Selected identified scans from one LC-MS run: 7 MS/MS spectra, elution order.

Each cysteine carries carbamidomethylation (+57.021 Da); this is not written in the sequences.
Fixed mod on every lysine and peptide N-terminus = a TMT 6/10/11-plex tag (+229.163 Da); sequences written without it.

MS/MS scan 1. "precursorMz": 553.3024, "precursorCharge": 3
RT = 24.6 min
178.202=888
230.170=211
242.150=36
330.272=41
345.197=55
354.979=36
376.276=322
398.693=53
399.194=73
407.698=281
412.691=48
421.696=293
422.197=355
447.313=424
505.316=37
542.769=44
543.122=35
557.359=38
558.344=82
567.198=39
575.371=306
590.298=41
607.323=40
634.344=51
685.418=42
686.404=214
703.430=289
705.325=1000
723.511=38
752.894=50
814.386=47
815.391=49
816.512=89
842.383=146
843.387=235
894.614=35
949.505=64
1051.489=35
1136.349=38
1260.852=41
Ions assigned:
376.276: y1 +K
447.313: y2 +A
575.371: y3 +Q
703.430: y4 +Q
816.512: y5 +I
345.197: b1 +D
590.298: b4 +STG
705.325: b5 +D
842.383: b6 +H
421.696: b6^2+
557.359: y3-H2O
558.344: y3-NH3
685.418: y4-H2O
686.404: y4-NH3
412.691: b6-H2O^2+
814.386: a6
242.150: int IQ
230.170: intact tag
815.391: a6 M+1
Peptide matches:
#1 DSTGDHIQQAK | 0.99
Chemical formula: C64[13C]8H118N18[15N]2O24; Explained intensity: 60%; Bonds covered: 8 of 10

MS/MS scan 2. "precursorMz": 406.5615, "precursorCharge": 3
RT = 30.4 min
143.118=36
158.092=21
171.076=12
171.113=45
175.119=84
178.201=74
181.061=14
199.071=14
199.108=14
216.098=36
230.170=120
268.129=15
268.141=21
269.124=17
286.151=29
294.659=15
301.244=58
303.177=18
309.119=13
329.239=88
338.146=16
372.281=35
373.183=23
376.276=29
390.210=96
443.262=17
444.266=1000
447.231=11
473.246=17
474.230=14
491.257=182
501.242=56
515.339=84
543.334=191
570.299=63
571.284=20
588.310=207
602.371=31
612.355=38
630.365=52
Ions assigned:
175.119: y1 +R
303.177: y2 +Q
390.210: y3 +S
491.257: y4 +T
588.310: y5 +P
294.659: y5^2+
329.239: b1 +V
444.266: b2 +D
543.334: b3 +V
630.365: b4 +S
158.092: y1-NH3
286.151: y2-NH3
373.183: y3-NH3
473.246: y4-H2O
474.230: y4-NH3
570.299: y5-H2O
571.284: y5-NH3
612.355: b4-H2O
301.244: a1
515.339: a3
602.371: a4
171.113: int PT-CO
199.108: int PT
216.098: int SQ
230.170: intact tag
Peptide matches:
#1 VDVSPTSQR | 0.99
Chemical formula: C48[13C]4H89N14[15N]O18; Explained intensity: 87%; Bonds covered: 8 of 8

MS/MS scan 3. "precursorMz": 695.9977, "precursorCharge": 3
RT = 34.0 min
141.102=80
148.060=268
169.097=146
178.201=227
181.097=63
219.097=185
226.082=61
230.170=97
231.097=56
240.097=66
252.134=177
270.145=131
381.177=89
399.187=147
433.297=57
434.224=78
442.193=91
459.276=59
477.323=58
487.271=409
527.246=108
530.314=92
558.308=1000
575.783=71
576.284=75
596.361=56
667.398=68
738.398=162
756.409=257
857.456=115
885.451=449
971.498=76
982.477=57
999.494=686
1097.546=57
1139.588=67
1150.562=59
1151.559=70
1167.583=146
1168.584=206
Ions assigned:
148.060: y1 +E
219.097: y2 +A
487.271: b3 +AGE
558.308: b4 +A
756.409: b6 +PT
885.451: b7 +E
999.494: b8 +N
1167.583: b10 +PA
738.398: b6-H2O
1150.562: b10-NH3
459.276: a3
530.314: a4
857.456: a7
971.498: a8
1139.588: a10
141.102: int AP-CO
169.097: int AP
231.097: int TE
252.134: int APT-H2O
270.145: int APT
399.187: int EAPT
442.193: int PTEN
527.246: int PATEQ
230.170: intact tag
1151.559: b10-NH3 M+1
1168.584: b10 M+1
Peptide matches:
#1 AGEAPTENPAPATEQSSAE | 0.90
Chemical formula: C83[13C]4H137N22[15N]O36; Explained intensity: 83%; Bonds covered: 8 of 18

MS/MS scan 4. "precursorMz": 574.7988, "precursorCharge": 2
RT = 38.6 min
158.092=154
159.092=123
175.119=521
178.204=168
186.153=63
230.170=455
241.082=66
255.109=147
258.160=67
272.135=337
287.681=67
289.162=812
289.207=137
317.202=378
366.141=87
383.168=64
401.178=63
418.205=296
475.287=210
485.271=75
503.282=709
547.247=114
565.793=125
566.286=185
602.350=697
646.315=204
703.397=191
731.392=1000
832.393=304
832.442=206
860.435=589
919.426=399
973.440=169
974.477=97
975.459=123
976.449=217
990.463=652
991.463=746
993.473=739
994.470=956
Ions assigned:
175.119: y1 +R
289.162: y2 +N
418.205: y3 +E
547.247: y4 +E
646.315: y5 +V
832.393: y6 +W
317.202: b1 +S
503.282: b2 +W
602.350: b3 +V
731.392: b4 +E
860.435: b5 +E
974.477: b6 +N
158.092: y1-NH3
272.135: y2-NH3
401.178: y3-NH3
485.271: b2-H2O
289.207: a1
475.287: a2
703.397: a4
832.442: a5
565.793: parent-H2O^2+
566.286: parent-NH3^2+
159.092: imm(W)
230.170: intact tag
Peptide matches:
#1 SWVEENR | 0.99
Chemical formula: C47[13C]4H78N13[15N]O16; Explained intensity: 63%; Bonds covered: 6 of 6

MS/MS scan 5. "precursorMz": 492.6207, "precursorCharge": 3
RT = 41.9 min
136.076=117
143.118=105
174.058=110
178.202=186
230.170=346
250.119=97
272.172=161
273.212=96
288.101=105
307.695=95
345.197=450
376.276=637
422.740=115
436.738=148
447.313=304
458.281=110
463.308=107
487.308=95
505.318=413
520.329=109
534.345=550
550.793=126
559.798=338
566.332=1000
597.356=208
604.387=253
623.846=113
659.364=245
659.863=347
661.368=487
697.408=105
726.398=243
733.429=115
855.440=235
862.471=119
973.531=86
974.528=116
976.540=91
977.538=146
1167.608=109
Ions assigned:
376.276: y1 +K
505.318: y2 +E
604.387: y3 +V
733.429: y4 +E
862.471: y5 +E
566.332: y7^2+ +LR
345.197: b1 +D
458.281: b2 +L
307.695: b3^2+ +R
436.738: b5^2+ +EE
550.793: b7^2+ +VE
487.308: y2-H2O
597.356: b3-NH3
726.398: b4-NH3
855.440: b5-NH3
230.170: intact tag
Peptide matches:
#1 DLREEVEK | 0.99
Chemical formula: C58[13C]8H112N14[15N]2O21; Explained intensity: 51%; Bonds covered: 7 of 7

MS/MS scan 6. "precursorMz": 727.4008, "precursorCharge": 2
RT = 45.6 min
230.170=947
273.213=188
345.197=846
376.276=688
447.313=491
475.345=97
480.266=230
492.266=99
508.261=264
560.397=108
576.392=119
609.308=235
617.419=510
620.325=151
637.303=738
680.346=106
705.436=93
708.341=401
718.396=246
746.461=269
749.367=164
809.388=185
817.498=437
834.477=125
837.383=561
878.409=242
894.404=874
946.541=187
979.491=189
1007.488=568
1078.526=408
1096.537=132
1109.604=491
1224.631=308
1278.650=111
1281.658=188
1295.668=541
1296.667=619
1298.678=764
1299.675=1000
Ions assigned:
376.276: y1 +K
447.313: y2 +A
560.397: y3 +I
617.419: y4 +G
746.461: y5 +E
817.498: y6 +A
946.541: y7 +E
1109.604: y8 +Y
345.197: b1 +D
508.261: b2 +Y
637.303: b3 +E
708.341: b4 +A
837.383: b5 +E
894.404: b6 +G
1007.488: b7 +I
1078.526: b8 +A
480.266: a2
609.308: a3
680.346: a4
809.388: a5
979.491: a7
718.396: parent-H2O^2+
230.170: intact tag
Peptide matches:
#1 DYEAEGIAK | 0.99
Chemical formula: C59[13C]8H106N12[15N]2O21; Explained intensity: 67%; Bonds covered: 8 of 8

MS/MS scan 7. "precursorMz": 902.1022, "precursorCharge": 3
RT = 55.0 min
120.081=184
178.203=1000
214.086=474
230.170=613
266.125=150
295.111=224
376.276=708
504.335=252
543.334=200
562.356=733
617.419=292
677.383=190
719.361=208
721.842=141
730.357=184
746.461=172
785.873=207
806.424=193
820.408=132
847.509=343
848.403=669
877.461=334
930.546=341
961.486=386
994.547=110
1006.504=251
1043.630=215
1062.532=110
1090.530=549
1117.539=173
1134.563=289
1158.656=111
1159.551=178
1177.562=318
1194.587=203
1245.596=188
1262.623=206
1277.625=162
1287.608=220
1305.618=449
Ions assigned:
376.276: y1 +K
562.356: y2 +W
677.383: y3 +D
806.424: y4 +E
877.461: y5 +A
1006.504: y6 +E
1134.563: y7 +Q
1262.623: y8 +Q
719.361: b4
848.403: b5 +E
961.486: b6 +L
1090.530: b7 +E
1177.562: b8 +S
1305.618: b9 +Q
721.842: b10^2+ +H
785.873: b11^2+ +Q
1117.539: y7-NH3
1245.596: y8-NH3
1159.551: b8-H2O
1287.608: b9-H2O
820.408: a5
1062.532: a7
1277.625: a9
266.125: int QH
230.170: intact tag
Peptide matches:
#1 LSCEELESQHQQEAEDWK | 0.99
Chemical formula: C109[13C]8H180N28[15N]2O41S; Explained intensity: 64%; Bonds covered: 14 of 17

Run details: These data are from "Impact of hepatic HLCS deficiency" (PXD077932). The material is from Mus musculus. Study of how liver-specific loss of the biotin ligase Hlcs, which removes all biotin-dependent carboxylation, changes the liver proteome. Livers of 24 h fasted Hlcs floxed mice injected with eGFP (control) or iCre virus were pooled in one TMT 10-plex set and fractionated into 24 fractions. Recorded for this sample: run type: fraction series; material: liver; genotype: Hlcs floxed; time: 24 h fasted; tmt mix: eGFP-injected control and iCre-injected Hlcs liver knockout; fraction: 20. The protease here was trypsin. Recorded with HCD fragmentation (instrument: Orbitrap Fusion Lumos).